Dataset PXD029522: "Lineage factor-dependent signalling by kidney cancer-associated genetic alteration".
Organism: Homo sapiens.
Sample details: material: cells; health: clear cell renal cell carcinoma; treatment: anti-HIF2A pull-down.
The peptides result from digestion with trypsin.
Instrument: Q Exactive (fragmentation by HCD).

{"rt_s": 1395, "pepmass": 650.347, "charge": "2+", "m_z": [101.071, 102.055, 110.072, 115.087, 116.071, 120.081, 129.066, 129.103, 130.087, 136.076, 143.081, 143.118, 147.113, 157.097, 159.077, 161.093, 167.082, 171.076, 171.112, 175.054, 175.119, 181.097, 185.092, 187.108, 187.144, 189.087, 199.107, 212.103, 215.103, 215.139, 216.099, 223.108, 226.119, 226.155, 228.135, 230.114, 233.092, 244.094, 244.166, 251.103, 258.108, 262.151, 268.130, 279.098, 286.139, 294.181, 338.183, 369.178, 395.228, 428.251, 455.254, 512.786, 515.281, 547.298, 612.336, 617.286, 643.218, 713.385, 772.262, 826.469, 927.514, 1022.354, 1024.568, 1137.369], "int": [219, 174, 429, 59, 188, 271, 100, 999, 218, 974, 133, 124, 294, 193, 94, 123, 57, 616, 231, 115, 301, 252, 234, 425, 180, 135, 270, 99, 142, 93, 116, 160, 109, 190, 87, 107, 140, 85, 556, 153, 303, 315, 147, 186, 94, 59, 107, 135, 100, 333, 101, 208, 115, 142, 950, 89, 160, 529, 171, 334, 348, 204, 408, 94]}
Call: STSPTLTPSPSPK
Est. probability: 99%
Chemical formula: C56H94N14O21
Explained intensity: 48%
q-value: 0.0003
Observed mass: 1298.679 Da
Residues the ladder does not order: S1-T2, P10-S11
Assignments: y1-H2O 129.103, y1-NH3 130.087, y1 147.113, a2 161.093, b2-H2O 171.076, b2 189.087, y2-H2O 226.155, y2 244.166, b3-H2O 258.108, int(TSP-H2O) 268.130, int(TSP) 286.139, int(PSPS) 369.178, y4 428.251, y9-H2O(2+) 455.254, y10(2+) 512.786, y5 515.281, y11-H2O(2+) 547.298, y6 612.336, y7 713.385, y8 826.469, y9 927.514, y10 1024.568